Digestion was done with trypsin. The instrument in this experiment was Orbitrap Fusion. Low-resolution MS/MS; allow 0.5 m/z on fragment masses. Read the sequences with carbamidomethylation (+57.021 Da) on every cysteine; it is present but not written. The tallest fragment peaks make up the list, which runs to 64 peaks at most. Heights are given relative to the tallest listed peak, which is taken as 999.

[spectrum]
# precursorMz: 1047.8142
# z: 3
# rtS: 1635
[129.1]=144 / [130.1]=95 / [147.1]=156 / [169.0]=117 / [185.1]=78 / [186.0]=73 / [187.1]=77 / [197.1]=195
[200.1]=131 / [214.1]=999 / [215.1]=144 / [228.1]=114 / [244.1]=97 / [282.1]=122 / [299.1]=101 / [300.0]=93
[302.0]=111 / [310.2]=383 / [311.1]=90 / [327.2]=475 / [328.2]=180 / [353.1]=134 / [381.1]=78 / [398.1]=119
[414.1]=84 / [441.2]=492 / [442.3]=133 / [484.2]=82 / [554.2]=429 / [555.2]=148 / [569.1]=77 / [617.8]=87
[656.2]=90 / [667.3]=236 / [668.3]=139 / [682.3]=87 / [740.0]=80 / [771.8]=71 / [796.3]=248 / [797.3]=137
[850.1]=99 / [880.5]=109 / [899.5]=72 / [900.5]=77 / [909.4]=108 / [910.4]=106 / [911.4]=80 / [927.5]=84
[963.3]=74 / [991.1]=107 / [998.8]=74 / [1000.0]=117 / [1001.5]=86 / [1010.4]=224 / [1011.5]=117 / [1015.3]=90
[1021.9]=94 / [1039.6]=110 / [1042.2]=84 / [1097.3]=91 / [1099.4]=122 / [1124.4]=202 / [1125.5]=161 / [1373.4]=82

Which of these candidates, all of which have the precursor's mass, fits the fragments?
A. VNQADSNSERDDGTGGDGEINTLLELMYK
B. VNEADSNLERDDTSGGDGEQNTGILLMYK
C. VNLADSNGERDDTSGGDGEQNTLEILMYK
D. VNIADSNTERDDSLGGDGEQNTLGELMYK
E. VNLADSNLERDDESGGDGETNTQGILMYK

Option C: VNLADSNGERDDTSGGDGEQNTLEILMYK.

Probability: 0.99
Peak assignments: y1-H2O = 129.1; y1 = 147.1; b2-NH3 = 197.1; b2 = 214.1; a3 = 299.1; y2 = 310.2; b3 = 327.2; b4-NH3 = 381.1; b4 = 398.1; y3 = 441.2; y3 13C = 442.3; y4 = 554.2; y4 13C = 555.2; y5 = 667.3; y6 = 796.3; y6 13C = 797.3; b9 = 900.5; y7 = 909.4; y8 = 1010.4; y8 13C = 1011.5; y9 = 1124.4; y9 13C = 1125.5